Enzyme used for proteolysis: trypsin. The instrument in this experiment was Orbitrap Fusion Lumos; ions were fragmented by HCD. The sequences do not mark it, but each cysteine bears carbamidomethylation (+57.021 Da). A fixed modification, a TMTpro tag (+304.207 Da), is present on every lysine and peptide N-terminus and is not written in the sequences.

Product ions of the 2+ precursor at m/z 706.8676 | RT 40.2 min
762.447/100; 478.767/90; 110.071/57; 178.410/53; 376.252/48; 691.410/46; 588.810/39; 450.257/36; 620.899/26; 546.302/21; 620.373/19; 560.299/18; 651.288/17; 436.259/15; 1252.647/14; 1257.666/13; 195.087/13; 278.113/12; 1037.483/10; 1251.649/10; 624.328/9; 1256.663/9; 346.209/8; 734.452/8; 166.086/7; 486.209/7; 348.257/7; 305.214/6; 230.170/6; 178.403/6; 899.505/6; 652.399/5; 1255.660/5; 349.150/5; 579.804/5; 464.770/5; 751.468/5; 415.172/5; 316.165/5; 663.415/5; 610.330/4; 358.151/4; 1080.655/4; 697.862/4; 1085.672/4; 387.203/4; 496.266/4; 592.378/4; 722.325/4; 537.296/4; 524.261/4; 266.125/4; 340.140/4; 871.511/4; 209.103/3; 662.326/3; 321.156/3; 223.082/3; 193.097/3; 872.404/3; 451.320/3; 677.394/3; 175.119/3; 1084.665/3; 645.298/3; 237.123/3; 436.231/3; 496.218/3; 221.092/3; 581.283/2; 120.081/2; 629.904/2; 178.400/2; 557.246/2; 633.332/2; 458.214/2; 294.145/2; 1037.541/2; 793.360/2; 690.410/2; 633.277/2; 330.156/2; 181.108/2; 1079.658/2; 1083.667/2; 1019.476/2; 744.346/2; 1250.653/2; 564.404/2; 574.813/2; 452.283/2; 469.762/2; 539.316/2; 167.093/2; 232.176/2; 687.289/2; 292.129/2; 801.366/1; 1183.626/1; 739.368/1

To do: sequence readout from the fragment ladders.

With m/z 706.8676 and charge 2+, the precursor has a neutral mass of 1411.721 Da.

From a start of water plus a proton (19.018), the y ions read from the C-terminal end:
y1 166.086: +147.068 = F
y2 237.123: +71.037 = A
y3 294.145: +57.022 = G
y 651.288: +357.143 = an open gap
y 722.325: +71.037 = A
y 793.360: +71.035 = A
y 1037.483: +244.123 = a mass that would fit F + P, or L/I + M
Remaining mass between the last y ion and MH+: 375.24 = A with the terminal +304.21

We read the b series from the N-terminus, starting from a proton (1.007):
b1 376.252: +375.245 = A with the terminal +304.21
b3 620.373: +244.121 = a mass that would fit F + P, or L/I + M
b4 691.410: +71.037 = A
b5 762.447: +71.037 = A
b6 899.505: +137.058 = H

Joining the ladders at b 899.505 and y 294.145: 220.09 = a mass that would fit G + Y

Together the steps give A<244.121>AAH<220.09>GAF, with each open stretch written as its mass.

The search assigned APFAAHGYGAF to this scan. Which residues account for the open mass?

244.121 = PF (calculated 244.121)
220.09 = GY (calculated 220.085)
Total: 1411.721 Da calculated, 1411.721 Da from the precursor.

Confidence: high
Assigned peaks: immonium H = 110.071; immonium F = 120.081; y1 = 166.086; internal HG-CO = 167.093; internal AH-CO = 181.108; internal GY-CO = 193.097; internal HG = 195.087; internal AH = 209.103; internal GY = 221.092; y2 = 237.123; internal AHG = 266.125; internal GYG = 278.113; internal YGA = 292.129; y3 = 294.145; cleaved tag = 305.214; internal PFA = 316.165; a1 = 348.257; internal GYGA = 349.150; internal HGY = 358.151; b1 = 376.252; internal PFAA = 387.203; internal HGYG = 415.172; b6²⁺ = 450.257; b7-H2O²⁺ = 469.762; b7²⁺ = 478.767; internal PFAAH = 524.261; b8²⁺ = 560.299; b9-H2O²⁺ = 579.804; internal PFAAHG = 581.283; b9²⁺ = 588.810; a3 = 592.378; b3 = 620.373; b10²⁺ = 624.328; y6 = 651.288; a4 = 663.415; b4 = 691.410; p-H2O²⁺ = 697.862; y7 = 722.325; a5 = 734.452; b5 = 762.447; y8 = 793.360; a6 = 871.511; b6 = 899.505; y10 = 1037.483